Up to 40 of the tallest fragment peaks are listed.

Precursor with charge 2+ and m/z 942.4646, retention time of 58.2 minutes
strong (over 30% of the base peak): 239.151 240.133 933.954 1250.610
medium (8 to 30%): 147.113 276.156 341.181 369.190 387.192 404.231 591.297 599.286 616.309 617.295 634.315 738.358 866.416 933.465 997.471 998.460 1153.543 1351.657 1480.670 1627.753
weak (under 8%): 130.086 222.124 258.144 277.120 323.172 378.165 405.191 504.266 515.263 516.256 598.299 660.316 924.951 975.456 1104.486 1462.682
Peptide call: QKFETPGVMQFSVEEK (confidence 99%)
PTMs: none | Calculated mass: 1882.9135 Da | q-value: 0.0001 | From protein: 2-oxoglutarate dehydrogenase-like, mitochondrial (Ogdhl, E9Q7L0) | Precursor neutral mass: 1882.915 Da
Annotated peaks: 130.086 [y1-NH3], 147.113 [y1], 239.151 [b2-H2O], 240.133 [b2-NH3], 258.144 [y2-H2O], 276.156 [y2], 277.120 [FE internal], 378.165 [FET internal], 387.192 [y3-H2O], 404.231 [b3], 405.191 [y3], 504.266 [y4], 515.263 [b4-H2O], 591.297 [y5], 616.309 [b5-H2O], 617.295 [b5-NH3], 634.315 [b5], 660.316 [PGVMQF internal], 738.358 [y6], 866.416 [y7], 933.465 [precursor-H2O 2+], 933.954 [precursor-NH3 2+], 997.471 [y8], 1153.543 [y10], 1250.610 [y11], 1351.657 [y12], 1462.682 [b13-NH3], 1480.670 [y13], 1627.753 [y14]

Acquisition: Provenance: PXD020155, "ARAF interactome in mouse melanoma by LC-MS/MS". This one is from Mus musculus. Enzymatic digestion was performed using trypsin. These are HCD spectra acquired on Q Exactive HF-X.